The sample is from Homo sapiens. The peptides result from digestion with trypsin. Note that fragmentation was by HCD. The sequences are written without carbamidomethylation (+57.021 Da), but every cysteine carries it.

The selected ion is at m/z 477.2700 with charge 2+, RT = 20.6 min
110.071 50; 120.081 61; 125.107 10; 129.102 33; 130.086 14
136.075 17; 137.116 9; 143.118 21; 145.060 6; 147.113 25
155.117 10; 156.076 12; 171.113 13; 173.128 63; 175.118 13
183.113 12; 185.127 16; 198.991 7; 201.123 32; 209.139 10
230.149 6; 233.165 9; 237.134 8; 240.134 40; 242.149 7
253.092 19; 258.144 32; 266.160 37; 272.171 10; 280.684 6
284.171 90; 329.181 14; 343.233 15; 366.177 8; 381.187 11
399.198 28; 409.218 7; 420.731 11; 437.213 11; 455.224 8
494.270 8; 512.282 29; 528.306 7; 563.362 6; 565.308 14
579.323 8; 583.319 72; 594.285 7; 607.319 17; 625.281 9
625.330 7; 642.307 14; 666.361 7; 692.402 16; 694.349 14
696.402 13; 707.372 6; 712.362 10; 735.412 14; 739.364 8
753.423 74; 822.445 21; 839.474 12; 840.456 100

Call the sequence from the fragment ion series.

A precursor at m/z 477.2700 with charge 2+ means a neutral mass of 952.525 Da.

y ions in order from the C-terminus, measured from water plus a proton (19.018):
y1 147.113: +128.095 = K
y2 284.171: +137.058 = H
y3 399.198: +115.027 = D
y4 512.282: +113.084 = L/I
y5 583.319: +71.037 = A
y6 696.402: +113.083 = L/I
y7 753.423: +57.021 = G
y8 840.456: +87.033 = S
From the final y ion to the full peptide (MH+): 113.08 = L/I

b series, read from the N-terminus, starting from a proton (1.007):
b2 201.123: +200.116 = a gap that may be L/I + S, or T + V (this step gives no order)
b3 258.144: +57.021 = G

The match is the peptide LSGLALDHK. Its calculated mass is 952.534 Da. These steps cannot tell L from I.

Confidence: 0.90
Assignments: 110.071: imm. H | 129.102: y1-H2O+ | 130.086: y1-NH3+ | 143.118: int(GL-CO) | 145.060: int(SG) | 147.113: y1+ | 171.113: int(GL) | 173.128: a2+ | 183.113: b2-H2O+ | 185.127: int(LA) | 201.123: b2+ | 230.149: a3+ | 240.134: b3-H2O+ | 242.149: int(GLA) | 253.092: int(DH) | 258.144: b3+ | 266.160: y2-H2O+ | 284.171: y2+ | 329.181: int(SGLA) | 366.177: int(LDH) | 381.187: y3-H2O+ | 399.198: y3+ | 420.731: y8++ | 437.213: int(ALDH) | 494.270: y4-H2O+ | 512.282: y4+ | 565.308: y5-H2O+ | 583.319: y5+ | 696.402: y6+ | 735.412: y7-H2O+ | 753.423: y7+ | 822.445: y8-H2O+ | 840.456: y8+